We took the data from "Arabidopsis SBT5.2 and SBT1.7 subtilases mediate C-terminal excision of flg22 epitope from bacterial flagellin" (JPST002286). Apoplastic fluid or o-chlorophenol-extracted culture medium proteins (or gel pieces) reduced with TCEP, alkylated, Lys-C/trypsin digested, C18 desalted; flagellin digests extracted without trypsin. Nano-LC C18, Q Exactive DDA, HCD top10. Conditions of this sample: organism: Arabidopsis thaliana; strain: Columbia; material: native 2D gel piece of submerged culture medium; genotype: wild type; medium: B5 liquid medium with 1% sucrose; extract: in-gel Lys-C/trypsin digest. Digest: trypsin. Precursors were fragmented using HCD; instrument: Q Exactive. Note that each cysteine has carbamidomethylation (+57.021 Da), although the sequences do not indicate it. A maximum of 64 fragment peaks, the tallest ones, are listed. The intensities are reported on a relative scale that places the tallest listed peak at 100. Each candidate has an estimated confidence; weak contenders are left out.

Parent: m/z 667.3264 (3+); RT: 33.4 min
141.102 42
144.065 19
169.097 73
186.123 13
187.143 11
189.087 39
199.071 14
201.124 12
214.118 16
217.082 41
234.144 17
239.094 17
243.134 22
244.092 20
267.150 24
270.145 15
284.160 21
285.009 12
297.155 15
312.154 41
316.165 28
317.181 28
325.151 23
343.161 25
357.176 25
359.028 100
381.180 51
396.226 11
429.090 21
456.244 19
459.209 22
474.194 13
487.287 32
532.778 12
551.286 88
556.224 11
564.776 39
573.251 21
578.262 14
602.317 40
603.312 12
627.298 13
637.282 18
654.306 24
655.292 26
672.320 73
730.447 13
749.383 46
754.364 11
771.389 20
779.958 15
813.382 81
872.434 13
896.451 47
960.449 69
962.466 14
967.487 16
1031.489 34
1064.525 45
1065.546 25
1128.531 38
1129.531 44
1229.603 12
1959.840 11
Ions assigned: 551.286 -> y5; 813.382 -> y7; 169.097 -> internal PA; 672.320 -> b6; 960.449 -> y8; 381.180 -> y3; 896.451 -> y8-CH4SO; 749.383 -> y7-CH4SO; 1129.531 -> y10 isotope; 141.102 -> internal PA-CO; 312.154 -> b3-H2O; 217.082 -> b2; 602.317 -> y6-CH4SO; 189.087 -> a2; 564.776 -> y10++; 1128.531 -> y10; 1031.489 -> y9; 487.287 -> y5-CH4SO; 317.181 -> y3-CH4SO; 316.165 -> internal PAF; 655.292 -> b6-NH3; 357.176 -> internal IEN; 343.161 -> internal ENV; 654.306 -> b6-H2O; 325.151 -> internal ENV-H2O; 243.134 -> internal IE; 459.209 -> b4; 573.251 -> b5; 771.389 -> b7; 244.092 -> internal EN; 456.244 -> internal IENV; 234.144 -> y2; 967.487 -> y9-CH4SO; 214.118 -> internal NV; 270.145 -> internal TPA; 578.262 -> internal PAFFD; 199.071 -> b2-H2O; 872.434 -> b8; 186.123 -> internal NV-CO; 201.124 -> internal VT; 532.778 -> y10-CH4SO++; 754.364 -> b7-NH3; 556.224 -> b5-NH3
Plausible peptides:
1. DTIENVVTPAFFDGIM[+15.9949]SK (0.99)
Formula: C89H138N20O30S | Mass error: -1.7 ppm | Share of listed intensity explained: 76% | Backbone bonds with an ion: 12 of 17 | Protein match: Endochitinase At2g43620 (At2g43620, O22841) | Observed mass: 1998.957 Da | Residues the ladder does not order: D1-T2, I3-E4, F12-D13, G14-I15, S17-K18